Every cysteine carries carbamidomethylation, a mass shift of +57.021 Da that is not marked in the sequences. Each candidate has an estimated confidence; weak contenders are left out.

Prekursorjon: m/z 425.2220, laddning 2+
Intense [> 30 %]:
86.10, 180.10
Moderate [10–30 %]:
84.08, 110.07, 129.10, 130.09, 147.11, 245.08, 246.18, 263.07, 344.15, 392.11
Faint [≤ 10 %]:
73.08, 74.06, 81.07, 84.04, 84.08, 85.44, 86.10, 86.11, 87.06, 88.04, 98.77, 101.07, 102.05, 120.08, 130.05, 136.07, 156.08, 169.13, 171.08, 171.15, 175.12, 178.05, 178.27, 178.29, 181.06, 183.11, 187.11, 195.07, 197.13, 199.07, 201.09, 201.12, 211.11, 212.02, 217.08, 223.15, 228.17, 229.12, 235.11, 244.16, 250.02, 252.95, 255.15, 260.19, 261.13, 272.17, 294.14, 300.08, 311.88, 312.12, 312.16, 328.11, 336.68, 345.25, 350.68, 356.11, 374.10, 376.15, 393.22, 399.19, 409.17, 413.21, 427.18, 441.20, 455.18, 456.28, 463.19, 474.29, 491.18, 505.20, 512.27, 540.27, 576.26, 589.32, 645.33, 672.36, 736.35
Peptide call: LM[+15.9949]DEVVK
Probability: 99%
Modifications: oxidation on M2
Chemical formula: C36H64N8O13S
Monoisotopic mass: 848.4314 Da
Error: -2.2 ppm
Explained intensity: 62%
Backbone bonds with an ion: 6 of 6
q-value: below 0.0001
Source protein: Phosphoglycerate kinase 1 (PGK1, P00558)
Residues: 355-361
Protein's organism: Homo sapiens
Peptide ends: one end was not made by the enzyme
Order taken from the database: none
What each peak is: imm E-18 84.04, imm K-17 84.08, imm L/I 86.10, imm D 88.04, imm E 102.05, y1-18 129.10, y1-17 130.09, y1 147.11, b2-64 197.13, y2-18 228.17, y2 246.18, b2 261.13, b3-64 312.16, internal DEV 344.15, y3 345.25, internal M[+15.9949]DE-18 374.10, b3 376.15, internal M[+15.9949]DE 392.11, precursor-64^2+ 393.22, b4-64 441.20, y4-18 456.28, y4 474.29, internal M[+15.9949]DEV 491.18, b4 505.20, b5-64 540.27, y5 589.32, y6-64 672.36, y6 736.35

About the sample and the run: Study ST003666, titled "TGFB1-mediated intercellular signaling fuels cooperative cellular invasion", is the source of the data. Source species: Homo sapiens. Recorded for this sample: material: conditioned medium; strain: leader subpopulation. Enzyme: trypsin. Which instrument and fragmentation? Thermo Orbitrap Fusion Lumos Tribrid and HCD.